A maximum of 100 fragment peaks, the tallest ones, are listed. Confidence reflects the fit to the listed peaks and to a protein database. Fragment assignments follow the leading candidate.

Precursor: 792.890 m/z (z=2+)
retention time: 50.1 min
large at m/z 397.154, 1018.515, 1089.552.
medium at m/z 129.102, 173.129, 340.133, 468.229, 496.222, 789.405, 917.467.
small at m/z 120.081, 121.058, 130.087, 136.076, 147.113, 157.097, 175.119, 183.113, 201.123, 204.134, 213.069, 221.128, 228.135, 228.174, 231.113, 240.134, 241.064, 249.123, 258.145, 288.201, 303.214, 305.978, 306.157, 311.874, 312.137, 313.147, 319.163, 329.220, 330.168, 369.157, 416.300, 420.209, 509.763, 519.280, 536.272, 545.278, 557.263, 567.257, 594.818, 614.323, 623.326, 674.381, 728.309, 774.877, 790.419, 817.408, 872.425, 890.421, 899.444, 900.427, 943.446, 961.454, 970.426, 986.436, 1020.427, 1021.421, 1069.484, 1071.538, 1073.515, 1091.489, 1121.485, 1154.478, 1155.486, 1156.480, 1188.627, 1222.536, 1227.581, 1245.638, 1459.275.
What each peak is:
* 147.113 = y1 +K
* 303.214 = y2 +R
* 416.300 = y3 +L
* 674.381 = y5 +EE
* 789.405 = y6 +D
* 917.467 = y7 +Q
* 1018.515 = y8 +T
* 509.763 = y8^2
* 1089.552 = y9 +A
* 545.278 = y9^2
* 1188.627 = y10 +V
* 594.818 = y10^2
* 1245.638 = y11 +G
* 623.326 = y11^2
* 241.064 = b2 +C[+39.9949]P
* 340.133 = b3 +V
* 397.154 = b4 +G
* 496.222 = b5 +V
* 567.257 = b6 +A
* 129.102 = y1-H2O
* 130.087 = y1-NH3
* 899.444 = y7-H2O
* 900.427 = y7-NH3
* 1071.538 = y9-H2O
* 536.272 = y9-H2O^2
* 614.323 = y11-H2O^2
* 213.069 = a2
* 312.137 = a3
* 369.157 = a4
* 468.229 = a5
* 157.097 = int VG
* 228.135 = int GVA
Best match: C[+39.9949]PVGVATQDEELRK
Confidence: moderate

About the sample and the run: This one is from Clostridioides difficile 630. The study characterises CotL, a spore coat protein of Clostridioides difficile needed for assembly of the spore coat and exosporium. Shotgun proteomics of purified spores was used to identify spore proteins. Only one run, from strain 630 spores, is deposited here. Sample conditions: strain: 630; material: spores; extract: total spore proteins, urea 8 M. Digested with trypsin. The peptide ions were fragmented by HCD; the mass spectrometer was Q Exactive HF.